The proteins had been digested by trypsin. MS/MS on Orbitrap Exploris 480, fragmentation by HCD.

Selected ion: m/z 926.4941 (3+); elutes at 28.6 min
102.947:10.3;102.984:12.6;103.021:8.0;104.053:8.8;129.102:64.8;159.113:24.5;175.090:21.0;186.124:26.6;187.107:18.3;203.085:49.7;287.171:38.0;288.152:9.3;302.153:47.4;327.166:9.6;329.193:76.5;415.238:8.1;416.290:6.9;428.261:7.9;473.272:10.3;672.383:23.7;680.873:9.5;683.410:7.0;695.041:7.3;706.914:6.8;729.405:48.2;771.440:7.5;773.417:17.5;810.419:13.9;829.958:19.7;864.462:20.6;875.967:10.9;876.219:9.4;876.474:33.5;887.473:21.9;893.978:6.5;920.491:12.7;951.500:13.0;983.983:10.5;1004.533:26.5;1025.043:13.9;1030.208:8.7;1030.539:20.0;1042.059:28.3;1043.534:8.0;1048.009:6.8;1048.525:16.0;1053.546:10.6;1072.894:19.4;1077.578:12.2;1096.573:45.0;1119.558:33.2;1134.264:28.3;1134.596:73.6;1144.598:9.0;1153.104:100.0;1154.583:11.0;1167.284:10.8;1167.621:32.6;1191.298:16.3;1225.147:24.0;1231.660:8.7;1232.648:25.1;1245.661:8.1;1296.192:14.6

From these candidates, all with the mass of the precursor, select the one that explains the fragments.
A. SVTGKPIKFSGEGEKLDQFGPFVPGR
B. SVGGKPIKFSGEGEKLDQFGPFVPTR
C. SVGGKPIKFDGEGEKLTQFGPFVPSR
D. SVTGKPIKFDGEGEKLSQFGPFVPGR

Selected: A, SVTGKPIKFSGEGEKLDQFGPFVPGR. Matches among the b and y ions: 25 for A, 4 for B, 2 for C and 19 for D.

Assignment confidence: 0.99
What each peak is:
- y3, 329.193
- y4, 428.261
- y6, 672.383
- y7, 729.405
- y8, 876.474
- y9, 1004.533
- y10, 1119.558
- y11, 1232.648
- y12++, 680.873
- y18++, 983.983
- y21++, 1153.104
- y23++, 1245.661
- y24++, 1296.192
- y24+++, 864.462
- b2, 187.107
- b3, 288.152
- b5, 473.272
- b7, 683.410
- b12, 1231.660
- b15++, 773.417
- b16++, 829.958
- b17++, 887.473
- b18++, 951.500
- b19++, 1025.043
- b20++, 1053.546
- b23++, 1225.147
- y21-NH3++, 1144.598
- b4-H2O, 327.166
- a2, 159.113
- p-H2O+++, 920.491
- int(GK), 186.124
- int(TGK), 287.171